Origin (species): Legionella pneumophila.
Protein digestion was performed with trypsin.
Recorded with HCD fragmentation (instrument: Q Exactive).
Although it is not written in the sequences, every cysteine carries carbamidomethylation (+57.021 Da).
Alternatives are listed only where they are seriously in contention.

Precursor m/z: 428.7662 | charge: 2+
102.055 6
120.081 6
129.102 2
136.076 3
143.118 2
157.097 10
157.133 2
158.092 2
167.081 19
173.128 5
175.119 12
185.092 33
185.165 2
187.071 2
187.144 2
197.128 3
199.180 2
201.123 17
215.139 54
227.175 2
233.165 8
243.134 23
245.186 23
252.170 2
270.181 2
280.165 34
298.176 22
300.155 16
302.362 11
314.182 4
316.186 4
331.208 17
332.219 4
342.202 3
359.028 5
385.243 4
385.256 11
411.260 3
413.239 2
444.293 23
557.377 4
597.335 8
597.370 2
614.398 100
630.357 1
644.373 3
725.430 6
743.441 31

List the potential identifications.
LEGLIGVR
Reliability: 99%

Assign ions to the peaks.
102.055 -> Imm-E, 129.102 -> internal GV-CO, 157.097 -> internal GV, 158.092 -> y1-NH3+, 175.119 -> y1+, 187.071 -> internal EG, 199.180 -> internal LI-CO, 215.139 -> a2+, 227.175 -> internal LI, 243.134 -> b2+, 270.181 -> internal IGV, 300.155 -> b3+, 314.182 -> y3-NH3+, 331.208 -> y3+, 385.243 -> a4+, 413.239 -> b4+, 444.293 -> y4+, 557.377 -> y5+, 597.370 -> y6-NH3+, 614.398 -> y6+, 725.430 -> y7-H2O+, 743.441 -> y7+

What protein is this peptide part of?
Zinc metalloprotease (rseP, A0AAN5PJN1), residues 321 to 328 (not unique: other genes encoding it, 1).

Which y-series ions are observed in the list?
y1, y3, y4, y5, y6 and y7.

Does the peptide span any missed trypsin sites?
The peptide contains none.